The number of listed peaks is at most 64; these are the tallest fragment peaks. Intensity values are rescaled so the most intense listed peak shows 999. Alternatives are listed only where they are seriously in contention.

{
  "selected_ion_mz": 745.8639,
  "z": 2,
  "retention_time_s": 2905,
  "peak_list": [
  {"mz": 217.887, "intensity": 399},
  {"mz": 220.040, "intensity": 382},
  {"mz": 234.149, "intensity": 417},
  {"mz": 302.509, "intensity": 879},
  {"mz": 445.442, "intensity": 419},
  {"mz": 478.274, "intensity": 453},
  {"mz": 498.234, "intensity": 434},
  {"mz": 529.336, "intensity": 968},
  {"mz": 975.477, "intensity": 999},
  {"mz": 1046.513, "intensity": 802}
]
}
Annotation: y2 +SK (234.149), y5 +PVV (529.336), y9 (975.477), y10 +A (1046.513), b6-H2O (498.234)
Peptide: SAGTQAGEEMPVVSK
Posterior probability: 90%
Precursor error: +3.3 ppm
Explained intensity: 59%
Bonds covered: 4 of 14
Protein: Attractin (ATRN, O75882)
Species: Homo sapiens
Measured neutral mass: 1489.713 Da
Order not shown by the fragments: S1-Q5, G7-M10, P11-V13, S14-K15

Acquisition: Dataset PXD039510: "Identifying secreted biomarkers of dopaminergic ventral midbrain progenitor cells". The sample comes from Homo sapiens. Sample details: method: label-free LC-MS/MS, Q Exactive HF-X. Digestion protease: trypsin. Peptide fragmentation: HCD.